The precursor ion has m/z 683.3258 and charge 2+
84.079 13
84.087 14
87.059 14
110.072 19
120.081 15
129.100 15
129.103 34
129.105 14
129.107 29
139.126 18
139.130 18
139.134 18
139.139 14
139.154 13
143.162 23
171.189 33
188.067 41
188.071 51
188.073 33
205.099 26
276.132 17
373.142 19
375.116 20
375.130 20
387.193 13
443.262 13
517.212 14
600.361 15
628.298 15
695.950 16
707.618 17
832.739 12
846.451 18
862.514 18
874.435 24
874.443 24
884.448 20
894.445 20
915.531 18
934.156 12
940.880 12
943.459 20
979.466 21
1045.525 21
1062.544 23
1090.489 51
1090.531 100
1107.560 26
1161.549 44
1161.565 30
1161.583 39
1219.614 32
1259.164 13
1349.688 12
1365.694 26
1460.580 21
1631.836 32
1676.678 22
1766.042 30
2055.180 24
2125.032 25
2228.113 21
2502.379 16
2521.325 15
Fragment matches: immonium F at 120.08; y_1 at 205.10; y_2 at 276.13; b_3 at 373.14; b_5 at 628.30; a_7 at 846.45; b_7 at 874.44; y_7 at 894.45; b_8-H2O at 943.46; b_9 at 1090.53; y_9 at 1107.56; b_10 at 1161.55
ID: EENVRFVSEAW (prob. 99%)
Precursor mass error: +0.7 ppm; Explained intensity: 23%; Cleavages seen: 7 of 10; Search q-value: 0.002; Protein's organism: Homo sapiens; Measured neutral mass: 1364.637 Da; Stretches of unproven order: F6-V7, S8-E9

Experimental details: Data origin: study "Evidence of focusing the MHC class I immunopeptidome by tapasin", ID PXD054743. The sample was obtained from Homo sapiens. Sample conditions: strain: LCL 721.220; material: B-lymphoblast cell line; genotype: HLA-B*44:02 with tapasin; extract: MHC class I immunoaffinity purified peptides, acid eluted; fraction: 1. Was there a digestion step? No, the peptides were measured without protease treatment. MS used: TripleTOF 5600.